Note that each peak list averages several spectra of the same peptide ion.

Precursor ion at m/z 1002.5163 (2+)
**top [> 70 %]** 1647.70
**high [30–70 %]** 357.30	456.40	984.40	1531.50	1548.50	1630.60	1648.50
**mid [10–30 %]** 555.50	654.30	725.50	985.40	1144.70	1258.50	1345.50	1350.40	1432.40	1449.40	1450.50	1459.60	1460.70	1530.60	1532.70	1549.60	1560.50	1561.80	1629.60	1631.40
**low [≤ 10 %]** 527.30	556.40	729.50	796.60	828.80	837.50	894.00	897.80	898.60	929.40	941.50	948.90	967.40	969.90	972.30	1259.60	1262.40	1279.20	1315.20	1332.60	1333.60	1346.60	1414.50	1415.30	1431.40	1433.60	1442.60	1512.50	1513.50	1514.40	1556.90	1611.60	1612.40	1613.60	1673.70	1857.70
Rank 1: GC[Carbamidomethyl]IITNSNC[Carbamidomethyl]STAAVVVPLK [0.99]
Modifications: carbamidomethylation on C2 and carbamidomethylation on C9
Intensity explained: 87%
Protein match: Aspartate-semialdehyde dehydrogenase (hom2, P78780)
Order not fixed by the main ion series: G1-C2, S10-T11, P17-L18
Matched peaks: 357.30 [y3], 456.40 [y4], 555.50 [y5], 654.30 [y6], 725.50 [y7], 796.60 [y8], 984.40 [y10], 1144.70 [y11], 1258.50 [y12], 1345.50 [y13], 1459.60 [y14], 1560.50 [y15], 1673.70 [y16], 837.50 [y16^2+], 894.00 [y17^2+], 1279.20 [b12], 1350.40 [b13], 1449.40 [b14], 1548.50 [b15], 1647.70 [b16], 1857.70 [b18], 967.40 [y10-NH3], 1442.60 [y14-NH3], 527.30 [b5-H2O], 1262.40 [b12-NH3], 1332.60 [b13-H2O], 1431.40 [b14-H2O], 1432.40 [b14-NH3], 1530.60 [b15-H2O], 1531.50 [b15-NH3], 1629.60 [b16-H2O], 1630.60 [b16-NH3], 556.40 [y5 13C], 985.40 [y10 13C], 1259.60 [y12 13C], 1346.60 [y13 13C], 1433.60 [b14-NH3 13C], 1450.50 [b14 13C], 1460.70 [y14 13C], 1532.70 [b15-NH3 13C], 1549.60 [b15 13C], 1631.40 [b16-NH3 13C], 1648.50 [b16 13C]

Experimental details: The analysed material came from Schizosaccharomyces pombe. Method used for fragmentation: CID. MS2 resolution: low (0.5 m/z tolerance).